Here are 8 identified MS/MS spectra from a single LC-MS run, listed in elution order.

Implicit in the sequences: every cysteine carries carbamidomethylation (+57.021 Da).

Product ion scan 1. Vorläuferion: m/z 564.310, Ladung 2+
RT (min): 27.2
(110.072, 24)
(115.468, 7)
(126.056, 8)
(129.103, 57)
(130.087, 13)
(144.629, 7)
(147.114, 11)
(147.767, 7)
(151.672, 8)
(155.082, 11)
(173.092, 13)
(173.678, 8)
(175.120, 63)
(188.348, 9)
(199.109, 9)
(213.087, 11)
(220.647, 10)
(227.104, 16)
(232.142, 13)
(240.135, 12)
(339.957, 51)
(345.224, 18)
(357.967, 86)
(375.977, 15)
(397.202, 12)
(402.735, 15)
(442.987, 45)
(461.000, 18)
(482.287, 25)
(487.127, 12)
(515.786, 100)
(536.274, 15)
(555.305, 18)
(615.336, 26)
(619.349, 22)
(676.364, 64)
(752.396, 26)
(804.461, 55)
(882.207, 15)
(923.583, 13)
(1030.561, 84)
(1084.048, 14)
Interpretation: PPEKGHHLGR
Reliability: 0.99
Alternatives: n/a
Explained peaks:
| m/z | ion |
|---|---|
| 110.072 | imm H |
| 175.120 | y_1 |
| 199.109 | internal PE-CO |
| 227.104 | internal PE |
| 232.142 | y_2 |
| 345.224 | y_3 |
| 402.735 | y_7++ |
| 482.287 | y_4 |
| 515.786 | y_9++ |
| 555.305 | precursor-H2O++ |
| 619.349 | y_5 |
| 676.364 | y_6 |
| 804.461 | y_7 |
| 1030.561 | y_9 |

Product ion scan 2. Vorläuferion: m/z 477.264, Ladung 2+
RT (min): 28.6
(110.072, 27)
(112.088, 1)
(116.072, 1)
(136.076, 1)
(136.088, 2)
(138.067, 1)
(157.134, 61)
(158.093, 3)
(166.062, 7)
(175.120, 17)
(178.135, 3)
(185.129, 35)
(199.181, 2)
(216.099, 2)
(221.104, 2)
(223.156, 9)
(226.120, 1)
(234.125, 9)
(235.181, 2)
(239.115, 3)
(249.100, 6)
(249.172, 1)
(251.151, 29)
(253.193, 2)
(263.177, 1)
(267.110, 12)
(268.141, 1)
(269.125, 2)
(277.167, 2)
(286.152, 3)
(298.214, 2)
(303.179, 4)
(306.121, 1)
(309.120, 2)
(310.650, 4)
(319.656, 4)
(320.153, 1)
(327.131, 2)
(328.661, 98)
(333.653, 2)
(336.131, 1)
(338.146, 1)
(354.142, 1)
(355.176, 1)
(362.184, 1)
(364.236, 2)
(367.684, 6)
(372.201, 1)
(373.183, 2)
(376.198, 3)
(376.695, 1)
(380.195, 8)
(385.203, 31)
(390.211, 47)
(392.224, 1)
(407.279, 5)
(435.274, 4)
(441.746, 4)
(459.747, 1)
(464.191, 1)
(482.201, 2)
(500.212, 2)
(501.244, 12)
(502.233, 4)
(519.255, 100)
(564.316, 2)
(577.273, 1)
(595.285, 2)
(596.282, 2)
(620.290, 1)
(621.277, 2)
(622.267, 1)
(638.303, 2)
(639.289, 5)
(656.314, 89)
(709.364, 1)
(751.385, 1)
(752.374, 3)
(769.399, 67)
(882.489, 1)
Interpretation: AILHESQR
Reliability: 0.99
Alternatives: n/a
Explained peaks:
| m/z | ion |
|---|---|
| 110.072 | imm H |
| 112.088 | imm R-NH3 |
| 157.134 | a_2 |
| 158.093 | y_1-NH3 |
| 175.120 | y_1 |
| 185.129 | b_2 |
| 216.099 | internal SQ |
| 223.156 | internal LH-CO |
| 239.115 | internal HE-CO |
| 249.100 | internal HE-H2O |
| 251.151 | internal LH |
| 267.110 | internal HE |
| 286.152 | y_2-NH3 |
| 298.214 | b_3 |
| 303.179 | y_2 |
| 319.656 | y_5-H2O++ |
| 328.661 | y_5++ |
| 336.131 | internal HES-H2O |
| 354.142 | internal HES |
| 362.184 | internal LHE-H2O |
| 364.236 | internal ILH |
| 372.201 | y_3-H2O |
| 373.183 | y_3-NH3 |
| 376.198 | y_6-H2O++ |
| 380.195 | internal LHE |
| 385.203 | y_6++ |
| 390.211 | y_3 |
| 407.279 | a_4 |
| 435.274 | b_4 |
| 441.746 | y_7++ |
| 482.201 | internal HESQ |
| 501.244 | y_4-H2O |
| 502.233 | y_4-NH3 |
| 519.255 | y_4 |
| 564.316 | b_5 |
| 638.303 | y_5-H2O |
| 639.289 | y_5-NH3 |
| 656.314 | y_5 |
| 751.385 | y_6-H2O |
| 752.374 | y_6-NH3 |
| 769.399 | y_6 |
| 882.489 | y_7 |

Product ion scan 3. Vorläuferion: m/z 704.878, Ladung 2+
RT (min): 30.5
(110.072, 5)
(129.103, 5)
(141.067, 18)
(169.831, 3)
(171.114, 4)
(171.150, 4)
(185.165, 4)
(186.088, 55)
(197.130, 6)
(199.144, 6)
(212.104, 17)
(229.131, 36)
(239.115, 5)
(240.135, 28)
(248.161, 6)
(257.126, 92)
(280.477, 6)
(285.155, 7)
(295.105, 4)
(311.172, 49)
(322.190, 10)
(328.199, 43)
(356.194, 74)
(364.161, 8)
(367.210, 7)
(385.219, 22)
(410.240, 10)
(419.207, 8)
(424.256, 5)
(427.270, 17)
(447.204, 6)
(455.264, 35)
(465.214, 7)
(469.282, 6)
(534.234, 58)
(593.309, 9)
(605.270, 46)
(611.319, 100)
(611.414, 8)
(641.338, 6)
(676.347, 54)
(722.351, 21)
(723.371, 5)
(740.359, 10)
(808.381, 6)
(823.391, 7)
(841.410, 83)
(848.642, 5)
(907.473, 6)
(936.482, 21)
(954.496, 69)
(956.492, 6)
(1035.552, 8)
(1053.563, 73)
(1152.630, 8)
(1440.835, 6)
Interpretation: GGAAVVITEPEHTK
Reliability: 0.99
Alternatives: n/a
Explained peaks:
| m/z | ion |
|---|---|
| 110.072 | imm H |
| 129.103 | y_1-H2O |
| 171.114 | internal AV |
| 171.150 | internal VV-CO |
| 186.088 | b_3 |
| 199.144 | internal VV |
| 229.131 | a_4 |
| 239.115 | b_4-H2O |
| 248.161 | y_2 |
| 257.126 | b_4 |
| 328.199 | a_5 |
| 356.194 | b_5 |
| 364.161 | internal PEH |
| 367.210 | y_3-H2O |
| 385.219 | y_3 |
| 427.270 | a_6 |
| 455.264 | b_6 |
| 465.214 | internal PEHT |
| 593.309 | y_5-H2O |
| 611.319 | y_5 |
| 722.351 | y_6-H2O |
| 740.359 | y_6 |
| 823.391 | y_7-H2O |
| 841.410 | y_7 |
| 936.482 | y_8-H2O |
| 954.496 | y_8 |
| 1035.552 | y_9-H2O |
| 1053.563 | y_9 |
| 1152.630 | y_10 |

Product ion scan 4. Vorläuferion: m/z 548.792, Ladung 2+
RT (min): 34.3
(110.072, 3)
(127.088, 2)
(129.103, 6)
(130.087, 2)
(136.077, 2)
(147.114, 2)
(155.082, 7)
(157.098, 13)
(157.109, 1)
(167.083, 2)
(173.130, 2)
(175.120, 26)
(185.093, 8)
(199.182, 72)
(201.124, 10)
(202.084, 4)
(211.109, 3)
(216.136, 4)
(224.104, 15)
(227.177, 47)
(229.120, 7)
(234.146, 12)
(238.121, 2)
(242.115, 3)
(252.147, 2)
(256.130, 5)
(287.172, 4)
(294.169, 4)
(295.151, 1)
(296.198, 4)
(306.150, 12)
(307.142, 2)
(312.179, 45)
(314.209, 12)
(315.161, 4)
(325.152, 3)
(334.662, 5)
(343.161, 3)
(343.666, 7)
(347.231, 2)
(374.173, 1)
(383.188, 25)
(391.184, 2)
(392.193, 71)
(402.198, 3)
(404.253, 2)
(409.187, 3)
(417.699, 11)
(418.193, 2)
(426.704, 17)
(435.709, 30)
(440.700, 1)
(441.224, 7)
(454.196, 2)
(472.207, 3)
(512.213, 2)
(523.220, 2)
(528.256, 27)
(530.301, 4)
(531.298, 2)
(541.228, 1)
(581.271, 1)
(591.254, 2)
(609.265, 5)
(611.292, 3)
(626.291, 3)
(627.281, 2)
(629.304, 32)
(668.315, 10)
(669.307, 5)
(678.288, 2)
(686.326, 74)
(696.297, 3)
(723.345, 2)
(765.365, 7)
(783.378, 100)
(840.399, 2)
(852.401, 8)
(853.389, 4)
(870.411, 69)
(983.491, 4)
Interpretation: LLSPGTSEHR
Reliability: 0.99
Alternatives: n/a
Explained peaks:
| m/z | ion |
|---|---|
| 110.072 | imm H |
| 127.088 | internal PG-CO |
| 155.082 | internal PG |
| 157.098 | internal SP-CO |
| 157.109 | y_1-H2O |
| 167.083 | internal SP-H2O |
| 173.130 | internal LS-CO |
| 175.120 | y_1 |
| 185.093 | internal SP |
| 199.182 | a_2 |
| 201.124 | internal LS |
| 224.104 | internal SPG-H2O |
| 227.177 | b_2 |
| 238.121 | internal PGT-H2O |
| 242.115 | internal SPG |
| 256.130 | internal PGT |
| 294.169 | y_2-H2O |
| 295.151 | y_2-NH3 |
| 296.198 | b_3-H2O |
| 306.150 | y_5-H2O++ |
| 312.179 | y_2 |
| 314.209 | b_3 |
| 334.662 | y_6-H2O++ |
| 343.161 | internal SPGT |
| 343.666 | y_6++ |
| 383.188 | y_7-H2O++ |
| 392.193 | y_7++ |
| 426.704 | y_8-H2O++ |
| 435.709 | y_8++ |
| 441.224 | y_3 |
| 472.207 | internal PGTSE |
| 528.256 | y_4 |
| 609.265 | internal PGTSEH |
| 611.292 | y_5-H2O |
| 629.304 | y_5 |
| 668.315 | y_6-H2O |
| 686.326 | y_6 |
| 765.365 | y_7-H2O |
| 783.378 | y_7 |
| 852.401 | y_8-H2O |
| 853.389 | y_8-NH3 |
| 870.411 | y_8 |
| 983.491 | y_9 |

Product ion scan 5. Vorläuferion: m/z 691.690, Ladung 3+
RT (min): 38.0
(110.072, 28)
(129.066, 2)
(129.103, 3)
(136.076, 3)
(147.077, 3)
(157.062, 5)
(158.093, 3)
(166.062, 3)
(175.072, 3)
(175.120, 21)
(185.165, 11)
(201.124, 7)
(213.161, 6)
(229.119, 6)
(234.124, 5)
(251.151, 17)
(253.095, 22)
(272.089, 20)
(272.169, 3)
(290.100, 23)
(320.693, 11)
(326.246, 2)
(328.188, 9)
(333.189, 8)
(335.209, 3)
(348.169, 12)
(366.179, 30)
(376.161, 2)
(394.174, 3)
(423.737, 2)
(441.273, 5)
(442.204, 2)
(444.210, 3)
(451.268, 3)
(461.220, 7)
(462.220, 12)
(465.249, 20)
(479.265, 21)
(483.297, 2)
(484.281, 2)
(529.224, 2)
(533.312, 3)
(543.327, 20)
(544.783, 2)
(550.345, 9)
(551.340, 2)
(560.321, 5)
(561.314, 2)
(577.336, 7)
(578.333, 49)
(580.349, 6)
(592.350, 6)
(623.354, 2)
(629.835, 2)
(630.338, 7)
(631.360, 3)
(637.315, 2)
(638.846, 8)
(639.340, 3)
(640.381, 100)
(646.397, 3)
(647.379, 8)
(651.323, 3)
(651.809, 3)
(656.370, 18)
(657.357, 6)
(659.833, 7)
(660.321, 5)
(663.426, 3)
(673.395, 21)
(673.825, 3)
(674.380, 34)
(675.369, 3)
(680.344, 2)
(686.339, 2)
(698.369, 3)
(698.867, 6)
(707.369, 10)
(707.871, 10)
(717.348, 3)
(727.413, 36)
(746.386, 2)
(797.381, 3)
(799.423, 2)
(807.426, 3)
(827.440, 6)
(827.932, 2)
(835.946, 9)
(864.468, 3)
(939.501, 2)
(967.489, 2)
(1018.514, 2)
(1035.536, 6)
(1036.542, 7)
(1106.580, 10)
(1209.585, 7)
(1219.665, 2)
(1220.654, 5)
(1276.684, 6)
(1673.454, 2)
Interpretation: SSDLGSLHGLAGNHSPPISAR
Reliability: 0.99
Alternatives: n/a
Explained peaks:
| m/z | ion |
|---|---|
| 110.072 | imm H |
| 129.066 | internal AG |
| 147.077 | a_2 |
| 157.062 | b_2-H2O |
| 158.093 | y_1-NH3 |
| 175.072 | b_2 |
| 175.120 | y_1 |
| 201.124 | internal SL |
| 229.119 | internal DL |
| 251.151 | internal LH |
| 272.089 | b_3-H2O |
| 272.169 | y_5++ |
| 290.100 | b_3 |
| 320.693 | y_6++ |
| 333.189 | y_3 |
| 423.737 | y_8-H2O++ |
| 529.224 | b_6-H2O |
| 543.327 | y_5 |
| 544.783 | y_11-H2O++ |
| 623.354 | y_6-NH3 |
| 629.835 | y_13-H2O++ |
| 630.338 | y_13-NH3++ |
| 638.846 | y_13++ |
| 640.381 | y_6 |
| 660.321 | b_7 |
| 673.825 | b_14++ |
| 698.369 | y_14-H2O++ |
| 698.867 | y_14-NH3++ |
| 707.369 | y_14++ |
| 707.871 | y_14++ M+1 |
| 717.348 | b_15++ |
| 727.413 | y_7 |
| 797.381 | b_8 |
| 807.426 | y_16++ |
| 827.440 | y_17-NH3++ |
| 835.946 | y_17++ |
| 864.468 | y_8 |
| 967.489 | b_10 |
| 1018.514 | y_10-NH3 |
| 1035.536 | y_10 |
| 1036.542 | y_10 M+1 |
| 1106.580 | y_11 |
| 1209.585 | b_13 |
| 1219.665 | y_12 |
| 1276.684 | y_13 |

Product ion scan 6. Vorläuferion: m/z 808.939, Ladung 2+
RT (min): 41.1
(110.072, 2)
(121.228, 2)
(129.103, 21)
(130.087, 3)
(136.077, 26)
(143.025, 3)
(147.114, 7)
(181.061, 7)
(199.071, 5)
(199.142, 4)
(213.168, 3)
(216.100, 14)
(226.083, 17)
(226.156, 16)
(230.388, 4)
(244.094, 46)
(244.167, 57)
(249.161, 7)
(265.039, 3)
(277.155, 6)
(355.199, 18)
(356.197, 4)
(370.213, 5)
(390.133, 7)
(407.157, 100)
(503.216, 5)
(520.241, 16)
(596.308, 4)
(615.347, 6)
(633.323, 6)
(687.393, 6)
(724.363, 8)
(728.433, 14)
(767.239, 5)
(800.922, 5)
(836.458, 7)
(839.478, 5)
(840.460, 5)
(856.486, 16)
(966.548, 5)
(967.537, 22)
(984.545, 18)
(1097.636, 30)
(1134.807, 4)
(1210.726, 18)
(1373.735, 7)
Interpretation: NEYLLQQLNKEPK
Reliability: 0.99
Alternatives: n/a
Explained peaks:
| m/z | ion |
|---|---|
| 129.103 | y_1-H2O |
| 130.087 | y_1-NH3 |
| 136.077 | imm Y |
| 147.114 | y_1 |
| 216.100 | a_2 |
| 226.083 | b_2-H2O |
| 226.156 | y_2-H2O |
| 244.094 | b_2 |
| 244.167 | y_2 |
| 249.161 | internal YL-CO |
| 277.155 | internal YL |
| 355.199 | y_3-H2O |
| 390.133 | b_3-NH3 |
| 407.157 | b_3 |
| 503.216 | b_4-NH3 |
| 520.241 | b_4 |
| 615.347 | y_5 |
| 633.323 | b_5 |
| 687.393 | y_11++ |
| 728.433 | y_6 |
| 856.486 | y_7 |
| 966.548 | y_8-H2O |
| 967.537 | y_8-NH3 |
| 984.545 | y_8 |
| 1097.636 | y_9 |
| 1210.726 | y_10 |

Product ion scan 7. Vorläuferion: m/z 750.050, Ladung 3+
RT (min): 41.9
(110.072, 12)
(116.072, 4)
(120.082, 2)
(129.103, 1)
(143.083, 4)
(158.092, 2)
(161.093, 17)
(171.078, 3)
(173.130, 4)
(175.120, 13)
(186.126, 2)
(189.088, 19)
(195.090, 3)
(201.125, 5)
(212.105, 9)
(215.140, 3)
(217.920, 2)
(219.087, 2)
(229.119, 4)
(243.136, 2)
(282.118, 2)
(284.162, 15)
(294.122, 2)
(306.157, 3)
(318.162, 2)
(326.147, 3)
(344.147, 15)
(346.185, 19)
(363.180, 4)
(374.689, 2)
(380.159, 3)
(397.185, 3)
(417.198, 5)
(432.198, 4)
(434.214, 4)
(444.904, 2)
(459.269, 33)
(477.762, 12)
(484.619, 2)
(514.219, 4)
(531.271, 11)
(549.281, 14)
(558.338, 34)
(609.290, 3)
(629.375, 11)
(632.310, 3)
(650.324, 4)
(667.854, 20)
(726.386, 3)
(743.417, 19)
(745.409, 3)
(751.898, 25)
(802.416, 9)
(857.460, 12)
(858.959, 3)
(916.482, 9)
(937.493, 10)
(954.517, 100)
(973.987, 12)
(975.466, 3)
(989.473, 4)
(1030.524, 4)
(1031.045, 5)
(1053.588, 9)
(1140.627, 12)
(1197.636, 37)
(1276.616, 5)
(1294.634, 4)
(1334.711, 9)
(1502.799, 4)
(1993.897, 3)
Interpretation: TSLDDLTPAHGSVPNNAVLGNR
Reliability: 0.99
Alternatives: n/a
Explained peaks:
| m/z | ion |
|---|---|
| 110.072 | imm H |
| 158.092 | y_1-NH3 |
| 161.093 | a_2 |
| 171.078 | b_2-H2O |
| 173.130 | internal SL-CO |
| 175.120 | y_1 |
| 189.088 | b_2 |
| 195.090 | internal HG |
| 201.125 | internal SL |
| 212.105 | internal PN |
| 215.140 | internal LT |
| 229.119 | internal LD |
| 282.118 | internal HGS |
| 284.162 | b_3-H2O |
| 306.157 | internal PAH |
| 326.147 | internal PNN |
| 344.147 | internal LDD |
| 346.185 | y_3 |
| 363.180 | internal PAHG |
| 397.185 | internal PNNA |
| 417.198 | b_4 |
| 459.269 | y_4 |
| 477.762 | y_9++ |
| 514.219 | b_5-H2O |
| 549.281 | internal PAHGSV |
| 558.338 | y_5 |
| 629.375 | y_6 |
| 667.854 | y_13++ |
| 726.386 | y_7-NH3 |
| 743.417 | y_7 |
| 751.898 | y_15++ |
| 802.416 | y_16++ |
| 857.460 | y_8 |
| 858.959 | y_17++ |
| 916.482 | y_18++ |
| 937.493 | y_9-NH3 |
| 954.517 | y_9 |
| 973.987 | y_19++ |
| 1030.524 | y_20++ |
| 1053.588 | y_10 |
| 1140.627 | y_11 |
| 1197.636 | y_12 |
| 1276.616 | b_13-H2O |
| 1294.634 | b_13 |
| 1334.711 | y_13 |
| 1502.799 | y_15 |

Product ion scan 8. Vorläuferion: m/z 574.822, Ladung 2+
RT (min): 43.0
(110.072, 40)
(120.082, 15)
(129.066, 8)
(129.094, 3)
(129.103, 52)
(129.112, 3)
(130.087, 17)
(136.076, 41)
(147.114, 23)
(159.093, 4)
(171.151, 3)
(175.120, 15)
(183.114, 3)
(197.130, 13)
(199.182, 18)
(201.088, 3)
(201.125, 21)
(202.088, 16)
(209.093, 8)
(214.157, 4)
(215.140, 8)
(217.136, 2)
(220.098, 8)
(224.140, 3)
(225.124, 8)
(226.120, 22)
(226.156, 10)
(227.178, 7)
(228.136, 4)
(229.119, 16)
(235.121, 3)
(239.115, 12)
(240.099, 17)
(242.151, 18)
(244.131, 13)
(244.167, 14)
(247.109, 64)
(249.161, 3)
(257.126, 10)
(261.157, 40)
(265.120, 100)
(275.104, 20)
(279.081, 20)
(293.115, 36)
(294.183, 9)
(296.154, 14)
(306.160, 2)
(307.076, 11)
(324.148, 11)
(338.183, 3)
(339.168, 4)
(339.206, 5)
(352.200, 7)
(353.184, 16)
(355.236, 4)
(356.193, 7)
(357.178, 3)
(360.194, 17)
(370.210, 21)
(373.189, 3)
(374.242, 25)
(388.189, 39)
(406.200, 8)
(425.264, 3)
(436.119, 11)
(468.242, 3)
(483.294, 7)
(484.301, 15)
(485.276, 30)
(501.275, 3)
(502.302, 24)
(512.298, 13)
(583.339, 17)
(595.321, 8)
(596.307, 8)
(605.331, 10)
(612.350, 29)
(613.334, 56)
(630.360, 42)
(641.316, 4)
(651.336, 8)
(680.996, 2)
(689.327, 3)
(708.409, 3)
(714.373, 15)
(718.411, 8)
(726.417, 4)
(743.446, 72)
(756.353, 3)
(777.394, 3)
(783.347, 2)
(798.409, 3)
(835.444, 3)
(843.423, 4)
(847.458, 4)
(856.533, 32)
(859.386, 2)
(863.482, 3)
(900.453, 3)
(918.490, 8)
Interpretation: EYLLQQLNK
Reliability: 0.99
Alternatives: n/a
Explained peaks:
| m/z | ion |
|---|---|
| 129.103 | y_1-H2O |
| 130.087 | y_1-NH3 |
| 136.076 | imm Y |
| 147.114 | y_1 |
| 199.182 | internal LL-CO |
| 214.157 | internal LQ-CO |
| 227.178 | internal LL |
| 228.136 | internal LN |
| 242.151 | internal LQ |
| 244.131 | y_2-NH3 |
| 257.126 | internal QQ |
| 261.157 | y_2 |
| 265.120 | a_2 |
| 275.104 | b_2-H2O |
| 293.115 | b_2 |
| 355.236 | internal LLQ |
| 356.193 | internal QLN |
| 370.210 | internal LQQ |
| 374.242 | y_3 |
| 388.189 | b_3-H2O |
| 406.200 | b_3 |
| 483.294 | internal LLQQ |
| 485.276 | y_4-NH3 |
| 501.275 | b_4-H2O |
| 502.302 | y_4 |
| 613.334 | y_5-NH3 |
| 630.360 | y_5 |
| 726.417 | y_6-NH3 |
| 743.446 | y_6 |
| 856.533 | y_7 |

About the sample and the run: The biological material was derived from Homo sapiens. Fragmentation mode: HCD.